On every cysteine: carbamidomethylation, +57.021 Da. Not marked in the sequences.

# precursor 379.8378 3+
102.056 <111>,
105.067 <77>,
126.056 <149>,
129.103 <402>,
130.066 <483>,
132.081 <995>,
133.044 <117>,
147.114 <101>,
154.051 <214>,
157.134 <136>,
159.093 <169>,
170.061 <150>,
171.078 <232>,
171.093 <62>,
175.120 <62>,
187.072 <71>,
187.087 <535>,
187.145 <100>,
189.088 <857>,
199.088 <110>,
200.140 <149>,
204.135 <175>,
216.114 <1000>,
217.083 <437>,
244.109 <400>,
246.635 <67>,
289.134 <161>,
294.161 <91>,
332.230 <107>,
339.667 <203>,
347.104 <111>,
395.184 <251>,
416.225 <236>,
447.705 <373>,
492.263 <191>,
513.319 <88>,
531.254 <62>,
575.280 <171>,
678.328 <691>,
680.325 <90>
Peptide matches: {"GWSEGECKGK": "99%"}
Molecular formula: C47H72N14O17S; Explained intensity: 44%; Bonds covered: 6 of 9; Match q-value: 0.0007; Precursor neutral mass: 1136.492 Da; Peptide ends: one end was not made by the enzyme; Residues whose order the peaks leave open: G1-W2, S3-E4, G5-E6
Fragment matches: y1 +K (147.114) | y2 +G (204.135) | y3 +K (332.230) | y4 +C (492.263) | y4++ (246.635) | y6 +GE (678.328) | y6++ (339.667) | y8++ +SE (447.705) | b2 +GW (244.109) | y1-H2O (129.103) | y7-H2O++ (395.184) | a2 (216.114) | internal-GEC (347.104) | imm(E) (102.056) | imm(C(cam)) (133.044) | imm(W) (159.093)

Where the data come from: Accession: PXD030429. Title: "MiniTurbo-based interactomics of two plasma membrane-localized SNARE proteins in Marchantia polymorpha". The biological source of the sample is Marchantia polymorpha. Peptides were generated by digestion with trypsin. Measured on Q Exactive (HCD).